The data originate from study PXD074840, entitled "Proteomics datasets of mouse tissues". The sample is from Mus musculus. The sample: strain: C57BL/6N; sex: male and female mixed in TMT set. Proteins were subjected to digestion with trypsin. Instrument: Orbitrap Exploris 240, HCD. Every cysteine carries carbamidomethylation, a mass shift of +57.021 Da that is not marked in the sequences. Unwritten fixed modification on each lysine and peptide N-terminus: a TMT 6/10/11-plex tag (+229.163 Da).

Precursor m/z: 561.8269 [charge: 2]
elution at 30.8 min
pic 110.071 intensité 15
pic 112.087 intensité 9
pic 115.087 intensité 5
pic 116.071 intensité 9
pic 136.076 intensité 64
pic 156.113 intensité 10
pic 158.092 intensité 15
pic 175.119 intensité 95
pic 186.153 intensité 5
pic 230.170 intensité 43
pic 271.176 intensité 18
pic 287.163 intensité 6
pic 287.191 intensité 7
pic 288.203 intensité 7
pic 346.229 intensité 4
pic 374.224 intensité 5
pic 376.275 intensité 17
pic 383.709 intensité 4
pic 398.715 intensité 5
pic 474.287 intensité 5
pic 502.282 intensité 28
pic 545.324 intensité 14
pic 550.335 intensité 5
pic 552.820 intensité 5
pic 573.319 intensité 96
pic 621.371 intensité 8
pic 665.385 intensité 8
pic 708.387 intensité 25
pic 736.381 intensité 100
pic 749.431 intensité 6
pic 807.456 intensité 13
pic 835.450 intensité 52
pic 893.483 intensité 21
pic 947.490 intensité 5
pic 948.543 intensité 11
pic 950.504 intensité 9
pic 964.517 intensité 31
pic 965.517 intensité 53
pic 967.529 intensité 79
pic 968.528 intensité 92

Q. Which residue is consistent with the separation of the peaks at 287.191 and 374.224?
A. It works out to 87.033, which fits serine (S) (residue mass 87.032).

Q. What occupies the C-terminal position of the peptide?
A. It is arginine (R).

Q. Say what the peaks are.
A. 175.12: y1, 288.20: y2, 550.34: y4, 621.37: y5, 749.43: y6, 287.19: b1, 374.22: b2, 502.28: b3, 573.32: b4, 736.38: b5, 835.45: b6, 948.54: b7, 158.09: y1-NH3, 271.18: y2-NH3, 346.23: a2, 474.29: a3, 545.32: a4, 708.39: a5, 807.46: a6, 552.82: parent-H2O^2+, 112.09: imm. R-NH3, 136.08: imm. Y, 230.17: intact tag

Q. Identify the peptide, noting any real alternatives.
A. GSQAYVLR
Chance of being right: 0.99
Other possibilities: none found

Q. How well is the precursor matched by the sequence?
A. By calculation the m/z is 561.8271, which means an error of -0.3 ppm.

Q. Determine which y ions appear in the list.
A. y1, y2, y4, y5 and y6.